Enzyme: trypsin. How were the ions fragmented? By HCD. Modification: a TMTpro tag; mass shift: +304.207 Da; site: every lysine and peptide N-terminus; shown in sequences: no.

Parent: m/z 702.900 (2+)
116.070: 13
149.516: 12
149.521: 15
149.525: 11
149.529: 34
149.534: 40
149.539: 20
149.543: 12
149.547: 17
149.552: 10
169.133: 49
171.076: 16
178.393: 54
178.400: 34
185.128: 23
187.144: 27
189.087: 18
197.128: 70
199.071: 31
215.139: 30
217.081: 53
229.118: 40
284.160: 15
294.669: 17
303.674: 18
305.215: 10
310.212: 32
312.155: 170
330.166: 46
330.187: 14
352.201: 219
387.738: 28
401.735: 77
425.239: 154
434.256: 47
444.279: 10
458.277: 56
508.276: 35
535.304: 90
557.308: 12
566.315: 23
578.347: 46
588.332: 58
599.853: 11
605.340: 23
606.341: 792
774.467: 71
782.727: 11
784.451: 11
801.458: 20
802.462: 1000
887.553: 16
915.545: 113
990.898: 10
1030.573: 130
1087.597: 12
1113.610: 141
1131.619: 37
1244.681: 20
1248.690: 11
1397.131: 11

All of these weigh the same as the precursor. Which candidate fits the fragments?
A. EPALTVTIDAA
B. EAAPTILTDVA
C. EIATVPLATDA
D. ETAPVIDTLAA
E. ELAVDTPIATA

D (ETAPVIDTLAA).

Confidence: almost certain
Ions assigned:
mz,ion
169.13,internal PV-CO
185.13,internal LA
187.14,internal TL-CO
189.09,internal DT-CO
197.13,internal PV
199.07,internal DT-H2O
215.14,internal TL
217.08,internal DT
229.12,internal ID
305.22,cleaved tag
310.21,internal PVI
312.16,internal IDT-H2O
330.17,internal IDT
425.24,internal PVID
434.26,b1
535.30,b2
578.35,a3
588.33,b3-H2O
606.34,b3
774.47,a5
784.45,b5-H2O
802.46,b5
887.55,a6
915.55,b6
1030.57,b7
1113.61,b8-H2O
1131.62,b8